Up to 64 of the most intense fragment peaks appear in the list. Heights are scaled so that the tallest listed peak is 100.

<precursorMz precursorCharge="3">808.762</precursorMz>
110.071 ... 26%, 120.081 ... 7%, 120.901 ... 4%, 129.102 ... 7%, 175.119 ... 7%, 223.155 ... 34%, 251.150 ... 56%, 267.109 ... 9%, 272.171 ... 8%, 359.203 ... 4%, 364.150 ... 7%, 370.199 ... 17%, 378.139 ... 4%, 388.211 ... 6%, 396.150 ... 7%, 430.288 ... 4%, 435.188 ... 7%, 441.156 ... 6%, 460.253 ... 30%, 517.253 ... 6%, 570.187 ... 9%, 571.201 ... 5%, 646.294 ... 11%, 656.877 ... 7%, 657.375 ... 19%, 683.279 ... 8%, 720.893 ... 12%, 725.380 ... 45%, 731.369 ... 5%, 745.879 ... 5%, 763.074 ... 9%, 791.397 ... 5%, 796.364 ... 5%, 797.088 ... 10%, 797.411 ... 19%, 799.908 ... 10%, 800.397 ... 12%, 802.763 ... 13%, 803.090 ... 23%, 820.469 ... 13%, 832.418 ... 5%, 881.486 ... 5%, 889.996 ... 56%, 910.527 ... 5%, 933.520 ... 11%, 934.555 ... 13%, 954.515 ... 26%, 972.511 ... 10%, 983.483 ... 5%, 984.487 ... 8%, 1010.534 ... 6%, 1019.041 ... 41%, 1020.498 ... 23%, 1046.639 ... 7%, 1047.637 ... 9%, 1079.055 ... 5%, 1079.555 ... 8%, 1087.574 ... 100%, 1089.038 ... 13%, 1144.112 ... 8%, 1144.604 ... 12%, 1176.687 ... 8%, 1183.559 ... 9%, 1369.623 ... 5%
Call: HLHEEPQIPNYRPHYKLPR (99%)
Modified residues: none
Chemical formula: C111H166N34O28
Matched intensity: 69%
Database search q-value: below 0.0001
Protein match: Methionine aminopeptidase (map, B2UQN2)
Observed mass: 2423.264 Da
Residues the ladder does not order: P6-I8, P9-R12, P13-K16
Peak labels: imm(H) 110.071, y1 175.119, a2 223.155, b2 251.150, int HE 267.109, y2 272.171, b3-H2O 370.199, int HEE-H2O 378.139, b3 388.211, int HEE 396.150, b4 517.253, b5 646.294, y11^2+ 720.893, y17^3+ 725.380, y18^3+ 763.074, b13-H2O^2+ 797.411, p-H2O^3+ 802.763, p-NH3^3+ 803.090, y14-NH3^2+ 881.486, y14^2+ 889.996, y7 910.527, y15^2+ 954.515, b8 984.487, y16-NH3^2+ 1010.534, y16^2+ 1019.041, b16^2+ 1020.498, y17-NH3^2+ 1079.055, y17-NH3^2+ isotope 1079.555, y17^2+ 1087.574, y18^2+ 1144.112, y18^2+ isotope 1144.604

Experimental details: Sampled organism(s): Akkermansia muciniphila ATCC BAA-835. Sample details: strain: MucT (ATCC BAA-835); material: cells; medium: basal medium; treatment: vehicle control; time: 21 h. Protease used: trypsin. The fragmentation method was HCD, and the measurements were made on Orbitrap Exploris 480.